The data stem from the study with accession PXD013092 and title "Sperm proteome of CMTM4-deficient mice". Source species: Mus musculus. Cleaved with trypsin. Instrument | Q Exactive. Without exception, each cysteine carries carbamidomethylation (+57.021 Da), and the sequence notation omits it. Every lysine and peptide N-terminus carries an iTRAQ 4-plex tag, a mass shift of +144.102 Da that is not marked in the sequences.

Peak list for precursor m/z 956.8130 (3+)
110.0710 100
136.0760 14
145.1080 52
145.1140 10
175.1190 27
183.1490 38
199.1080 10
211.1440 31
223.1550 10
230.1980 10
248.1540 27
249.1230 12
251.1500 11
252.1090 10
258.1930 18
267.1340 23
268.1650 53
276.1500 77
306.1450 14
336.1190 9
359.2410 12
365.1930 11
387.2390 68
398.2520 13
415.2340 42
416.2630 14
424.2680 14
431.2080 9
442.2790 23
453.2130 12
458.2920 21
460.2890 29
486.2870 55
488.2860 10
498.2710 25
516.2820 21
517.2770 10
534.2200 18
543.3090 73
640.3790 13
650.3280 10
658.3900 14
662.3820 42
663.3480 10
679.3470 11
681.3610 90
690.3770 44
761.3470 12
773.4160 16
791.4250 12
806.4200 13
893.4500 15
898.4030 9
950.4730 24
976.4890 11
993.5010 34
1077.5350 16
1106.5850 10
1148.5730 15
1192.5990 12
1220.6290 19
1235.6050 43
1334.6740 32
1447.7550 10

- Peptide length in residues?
  A total of 25 residues.

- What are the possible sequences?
    LTTPTYGDLNHLVSATM[+15.9949]SGVTTCLR (very strong, 99%)

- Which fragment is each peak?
  imm. H = 110.07, imm. Y = 136.08, cleaved tag = 145.11, y1 = 175.12, a1 = 230.20, b1 = 258.19, int(YGD) = 336.12, b2 = 359.24, int(LNH) = 365.19, y3-NH3 = 431.21, b3-H2O = 442.28, b3 = 460.29, int(PTYGD) = 534.22, b5-H2O = 640.38, y5 = 650.33, b5 = 658.39, b11^2 = 679.35, y7 = 806.42, y8 = 893.45, y9-CH4SO = 976.49, b8 = 993.50, y10-CH4SO = 1077.54, b9 = 1106.59, y11-CH4SO = 1148.57, b10 = 1220.63, y12-CH4SO = 1235.61, y13-CH4SO = 1334.67, y14-CH4SO = 1447.76

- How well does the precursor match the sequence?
  The deviation from the calculated m/z of 956.8166 is -3.7 ppm.